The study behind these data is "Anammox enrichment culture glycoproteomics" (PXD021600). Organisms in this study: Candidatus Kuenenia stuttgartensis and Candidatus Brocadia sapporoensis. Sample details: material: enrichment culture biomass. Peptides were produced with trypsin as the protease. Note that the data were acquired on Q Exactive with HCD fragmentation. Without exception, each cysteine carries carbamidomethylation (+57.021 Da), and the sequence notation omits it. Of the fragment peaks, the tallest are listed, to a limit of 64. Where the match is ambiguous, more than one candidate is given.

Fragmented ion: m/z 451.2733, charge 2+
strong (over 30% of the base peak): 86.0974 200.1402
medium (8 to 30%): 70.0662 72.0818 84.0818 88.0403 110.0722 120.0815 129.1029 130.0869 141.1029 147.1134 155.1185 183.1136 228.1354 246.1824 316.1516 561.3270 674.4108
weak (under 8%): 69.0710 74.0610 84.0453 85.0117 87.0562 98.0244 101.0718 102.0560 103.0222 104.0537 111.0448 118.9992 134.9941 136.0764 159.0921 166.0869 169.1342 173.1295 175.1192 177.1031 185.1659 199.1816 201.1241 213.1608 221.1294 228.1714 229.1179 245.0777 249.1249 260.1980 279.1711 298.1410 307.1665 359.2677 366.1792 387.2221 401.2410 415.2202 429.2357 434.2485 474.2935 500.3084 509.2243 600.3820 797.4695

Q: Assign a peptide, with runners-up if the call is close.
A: NIISDLVK (very strong)

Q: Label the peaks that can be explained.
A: {"72.0818": "imm. V", "84.0818": "imm. K-NH3", "86.0974": "imm. L/I", "87.0562": "a1", "88.0403": "imm. D", "129.1029": "y1-H2O", "130.0869": "y1-NH3", "147.1134": "y1", "173.1295": "internal-IS-CO", "183.1136": "internal-IS-H2O", "185.1659": "internal-LV-CO", "200.1402": "a2", "201.1241": "internal-IS", "213.1608": "internal-LV", "228.1354": "b2", "228.1714": "y2-H2O", "229.1179": "internal-DL", "246.1824": "y2", "298.1410": "internal-ISD-H2O", "316.1516": "internal-ISD", "359.2677": "y3", "415.2202": "internal-SDLV", "429.2357": "internal-IISD", "474.2935": "y4", "561.3270": "y5", "674.4108": "y6"}

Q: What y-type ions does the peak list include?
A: y1, y2, y3, y4, y5 and y6.

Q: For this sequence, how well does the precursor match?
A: The calculated m/z equals 451.2713; accordingly, the error equals +4.4 ppm.

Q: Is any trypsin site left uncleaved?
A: No site was missed.